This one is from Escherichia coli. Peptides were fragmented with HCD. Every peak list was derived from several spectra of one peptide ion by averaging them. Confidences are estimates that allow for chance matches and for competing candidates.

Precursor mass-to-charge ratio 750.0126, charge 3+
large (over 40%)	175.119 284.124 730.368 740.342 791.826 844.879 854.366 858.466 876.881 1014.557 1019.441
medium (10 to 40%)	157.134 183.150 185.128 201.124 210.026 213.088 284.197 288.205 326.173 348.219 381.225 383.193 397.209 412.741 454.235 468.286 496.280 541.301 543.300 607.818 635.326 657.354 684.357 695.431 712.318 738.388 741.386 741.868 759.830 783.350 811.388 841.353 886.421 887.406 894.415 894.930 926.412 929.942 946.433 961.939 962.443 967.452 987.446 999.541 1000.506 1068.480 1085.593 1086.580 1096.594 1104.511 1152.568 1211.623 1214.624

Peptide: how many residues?
The peptide has 20 residues.

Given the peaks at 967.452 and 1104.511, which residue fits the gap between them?
The observed gap, 137.059, agrees with the residue mass of histidine (H), 137.059.

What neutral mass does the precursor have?
2247.016 Da [(m/z − 1.00728) × 3].

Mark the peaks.
876.881 y15^2; 854.366 y7; 284.124 internal PDA; 175.119 y1; 844.879 y15-CH4SO^2; 1019.441 y18^2; 791.826 y13^2; 383.193 internal PDAV; 962.443 y17^2 M+1; 926.412 y16^2; 712.318 y19^3; 841.353 y14^2; 397.209 b4; 894.415 y16-CH4SO^2; 1104.511 y9; 987.446 y18-CH4SO^2; 967.452 y8; 961.939 y17^2; 326.173 b3; 759.830 y13-CH4SO^2; 929.942 y17-CH4SO^2; 183.150 a2; 894.930 y16-CH4SO^2 M+1; 468.286 a5; 496.280 b5; 454.235 internal PDAVA

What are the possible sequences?
1) LPDAVAVSM(ox)EDHINPNC(cam)HGR - 99%